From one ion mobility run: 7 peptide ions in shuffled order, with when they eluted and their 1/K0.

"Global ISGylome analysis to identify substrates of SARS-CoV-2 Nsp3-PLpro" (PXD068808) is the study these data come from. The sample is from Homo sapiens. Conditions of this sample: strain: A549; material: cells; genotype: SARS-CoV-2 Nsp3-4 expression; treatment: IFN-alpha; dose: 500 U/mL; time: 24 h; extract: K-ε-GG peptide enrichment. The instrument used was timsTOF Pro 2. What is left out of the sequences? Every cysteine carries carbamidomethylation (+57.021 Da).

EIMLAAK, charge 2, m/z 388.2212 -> 1/K0 0.708, RT 26.3 min
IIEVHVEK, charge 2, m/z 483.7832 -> 1/K0 0.810, RT 27.4 min
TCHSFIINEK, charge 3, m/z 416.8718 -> 1/K0 0.716, RT 25.3 min
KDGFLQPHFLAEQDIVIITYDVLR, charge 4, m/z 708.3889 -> 1/K0 0.999, RT 55.3 min
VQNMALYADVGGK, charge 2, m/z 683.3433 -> 1/K0 0.940, RT 32.1 min
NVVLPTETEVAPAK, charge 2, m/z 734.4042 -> 1/K0 0.954, RT 32.1 min
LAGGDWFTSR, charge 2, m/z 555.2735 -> 1/K0 0.829, RT 35.4 min